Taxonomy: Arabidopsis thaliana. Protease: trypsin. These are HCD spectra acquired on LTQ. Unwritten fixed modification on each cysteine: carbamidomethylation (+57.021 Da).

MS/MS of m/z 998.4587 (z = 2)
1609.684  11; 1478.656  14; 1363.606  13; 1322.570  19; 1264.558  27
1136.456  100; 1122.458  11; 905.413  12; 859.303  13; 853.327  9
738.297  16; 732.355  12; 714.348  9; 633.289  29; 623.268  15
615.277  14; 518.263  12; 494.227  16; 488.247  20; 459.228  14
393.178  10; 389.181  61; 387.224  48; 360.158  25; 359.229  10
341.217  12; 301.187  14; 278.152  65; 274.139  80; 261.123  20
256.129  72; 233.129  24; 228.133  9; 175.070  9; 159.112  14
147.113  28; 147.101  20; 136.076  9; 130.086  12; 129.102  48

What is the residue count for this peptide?
Residues: 17.

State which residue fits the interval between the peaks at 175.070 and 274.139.
Gap: 99.069 | Match: valine (V) | Residue mass: 99.068

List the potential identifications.
SSVLMDVKPWDDETDMK
Estimated probability: 0.99

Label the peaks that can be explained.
[(129.102, "y1-18"), (130.086, "y1-17"), (147.113, "y1"), (175.070, "b2"), (256.129, "b3-18"), (261.123, "y2-17"), (274.139, "b3"), (278.152, "y2"), (359.229, "a4"), (360.158, "int LMD"), (387.224, "b4"), (393.178, "y3"), (459.228, "int VLMD"), (494.227, "y4"), (518.263, "b5"), (615.277, "b6-18"), (623.268, "y5"), (633.289, "b6"), (714.348, "b7-18"), (732.355, "b7"), (738.297, "y6"), (853.327, "y7"), (1136.456, "y9"), (1264.558, "y10"), (1363.606, "y11"), (1478.656, "y12"), (1609.684, "y13")]